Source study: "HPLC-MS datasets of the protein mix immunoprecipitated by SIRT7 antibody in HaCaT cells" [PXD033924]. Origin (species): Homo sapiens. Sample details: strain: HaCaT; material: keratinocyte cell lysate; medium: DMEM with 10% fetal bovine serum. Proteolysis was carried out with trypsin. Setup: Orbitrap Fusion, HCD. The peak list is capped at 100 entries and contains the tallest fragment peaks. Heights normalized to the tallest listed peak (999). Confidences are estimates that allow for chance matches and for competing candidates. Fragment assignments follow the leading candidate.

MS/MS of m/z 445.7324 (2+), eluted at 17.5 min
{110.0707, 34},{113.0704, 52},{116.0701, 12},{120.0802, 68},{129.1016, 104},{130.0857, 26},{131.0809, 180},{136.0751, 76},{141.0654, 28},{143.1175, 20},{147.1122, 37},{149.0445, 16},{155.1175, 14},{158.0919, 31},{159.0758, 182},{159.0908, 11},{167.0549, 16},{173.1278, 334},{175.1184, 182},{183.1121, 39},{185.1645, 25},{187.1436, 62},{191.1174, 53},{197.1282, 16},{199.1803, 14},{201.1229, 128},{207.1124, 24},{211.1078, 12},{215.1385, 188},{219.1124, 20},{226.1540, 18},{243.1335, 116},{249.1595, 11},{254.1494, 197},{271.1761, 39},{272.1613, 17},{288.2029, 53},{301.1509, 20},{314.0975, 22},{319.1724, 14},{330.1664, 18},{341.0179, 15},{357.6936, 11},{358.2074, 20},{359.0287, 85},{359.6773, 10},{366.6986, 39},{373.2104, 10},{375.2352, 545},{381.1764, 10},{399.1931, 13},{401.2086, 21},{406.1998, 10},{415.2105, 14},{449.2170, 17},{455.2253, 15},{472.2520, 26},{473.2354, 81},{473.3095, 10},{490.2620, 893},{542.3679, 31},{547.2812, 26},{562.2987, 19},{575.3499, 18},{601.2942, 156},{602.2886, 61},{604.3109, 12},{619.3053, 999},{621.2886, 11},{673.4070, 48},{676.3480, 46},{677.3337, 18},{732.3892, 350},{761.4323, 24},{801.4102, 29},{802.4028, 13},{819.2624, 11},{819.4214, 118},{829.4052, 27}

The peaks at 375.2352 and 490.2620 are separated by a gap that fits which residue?
A gap of 115.0268 fits asparagine (N) with deamidation, residue mass 115.0269.

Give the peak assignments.
- 175.1184: y1 +R
- 288.2029: y2 +L
- 375.2352: y3 +S
- 490.2620: y4 +N[+0.9840]
- 619.3053: y5 +E
- 732.3892: y6 +L
- 366.6986: y6^2
- 819.4214: y7 +S
- 159.0758: b2 +AS
- 272.1613: b3 +L
- 158.0919: y1-NH3
- 271.1761: y2-NH3
- 358.2074: y3-NH3
- 472.2520: y4-H2O
- 473.2354: y4-NH3
- 601.2942: y5-H2O
- 301.1509: y5-H2O^2
- 357.6936: y6-H2O^2
- 801.4102: y7-H2O
- 141.0654: b2-H2O
- 254.1494: b3-H2O
- 131.0809: a2
- 173.1278: internal SL-CO
- 183.1121: internal SL-H2O
- 201.1229: internal SL
- 215.1385: internal LE-CO
- 243.1335: internal LE
- 330.1664: internal SLE

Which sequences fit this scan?
ASLEN[+0.9840]SLR
Reliability: confident, 99%